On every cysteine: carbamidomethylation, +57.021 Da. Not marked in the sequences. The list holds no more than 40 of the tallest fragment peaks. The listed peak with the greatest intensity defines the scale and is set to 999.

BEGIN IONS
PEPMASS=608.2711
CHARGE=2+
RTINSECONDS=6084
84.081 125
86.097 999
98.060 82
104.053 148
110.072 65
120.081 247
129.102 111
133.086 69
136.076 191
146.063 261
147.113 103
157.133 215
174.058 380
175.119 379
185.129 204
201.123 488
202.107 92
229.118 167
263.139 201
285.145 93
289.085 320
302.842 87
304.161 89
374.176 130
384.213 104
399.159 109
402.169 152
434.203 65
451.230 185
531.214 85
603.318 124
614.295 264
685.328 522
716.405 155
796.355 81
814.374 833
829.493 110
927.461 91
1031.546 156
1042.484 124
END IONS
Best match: (+42.01)-MDIEAYFER - 99%
Theoretical neutral mass: 1214.5278 Da | Bonds covered: 8 of 8 | Residues whose order the peaks leave open: none
Peak assignments: 86.097 = immonium L/I; 104.053 = immonium M; 120.081 = immonium F; 136.076 = immonium Y; 146.063 = a1; 174.058 = b1; 175.119 = y1; 201.123 = internal-DI-28; 229.118 = internal-DI; 289.085 = b2; 304.161 = y2; 374.176 = a3; 402.169 = b3; 434.203 = y3-17; 451.230 = y3; 531.214 = b4; 614.295 = y4; 685.328 = y5; 796.355 = y6-18; 814.374 = y6; 927.461 = y7; 1042.484 = y8

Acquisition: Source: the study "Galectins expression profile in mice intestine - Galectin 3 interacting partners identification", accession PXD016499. The sample material stems from Mus musculus. The sample: strain: C57BL/6; material: jejunum enterocytes. Digestion enzyme: trypsin. Dissociation method: HCD.